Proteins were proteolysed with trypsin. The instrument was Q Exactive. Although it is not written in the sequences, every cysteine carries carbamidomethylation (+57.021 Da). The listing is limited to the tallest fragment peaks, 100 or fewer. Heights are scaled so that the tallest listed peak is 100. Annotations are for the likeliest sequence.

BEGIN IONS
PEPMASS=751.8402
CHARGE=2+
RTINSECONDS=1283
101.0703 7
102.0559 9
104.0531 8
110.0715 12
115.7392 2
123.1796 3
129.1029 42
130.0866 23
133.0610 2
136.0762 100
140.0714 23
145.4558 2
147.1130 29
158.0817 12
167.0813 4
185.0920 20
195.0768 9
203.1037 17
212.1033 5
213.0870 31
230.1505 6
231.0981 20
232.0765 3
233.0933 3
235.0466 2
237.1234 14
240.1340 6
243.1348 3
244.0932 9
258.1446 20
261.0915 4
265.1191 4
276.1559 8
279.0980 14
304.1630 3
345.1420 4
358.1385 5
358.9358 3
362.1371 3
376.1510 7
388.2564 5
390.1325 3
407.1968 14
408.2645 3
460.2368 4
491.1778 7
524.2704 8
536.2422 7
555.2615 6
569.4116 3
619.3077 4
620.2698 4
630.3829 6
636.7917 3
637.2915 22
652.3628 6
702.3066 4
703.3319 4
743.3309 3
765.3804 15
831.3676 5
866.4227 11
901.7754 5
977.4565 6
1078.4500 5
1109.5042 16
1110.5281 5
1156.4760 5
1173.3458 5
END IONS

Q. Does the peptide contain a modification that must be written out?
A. Negative.

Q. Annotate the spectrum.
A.
- y(1) +K, 147.1130
- y(2) +E, 276.1559
- y(3) +M, 407.1968
- y(4) +E, 536.2422
- y(5) +T, 637.2915
- y(6) +K, 765.3804
- y(7) +T, 866.4227
- y(9) +DQ, 1109.5042
- y(9)^2, 555.2615
- y(10)^2 +Y, 636.7917
- b(2) +ET, 231.0981
- y(1)-H2O, 129.1029
- y(1)-NH3, 130.0866
- y(2)-H2O, 258.1446
- y(5)-NH3, 620.2698
- y(8)-NH3, 977.4565
- b(2)-H2O, 213.0870
- b(3)-H2O, 376.1510
- b(4)-H2O, 491.1778
- a(1), 102.0559
- a(2), 203.1037
- p-NH3^2, 743.3309
- TK internal, 230.1505
- TY-CO internal, 237.1234
- DQ internal, 244.0932
- EM internal, 261.0915
- TY internal, 265.1191
- YD internal, 279.0980
- DQT internal, 345.1420
- TEM internal, 362.1371
- EME internal, 390.1325
- imm(Q), 101.0703
- imm(M), 104.0531
- imm(Y), 136.0762

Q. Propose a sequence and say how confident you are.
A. ETYDQTKTEMEK
Assignment confidence: confident, 99%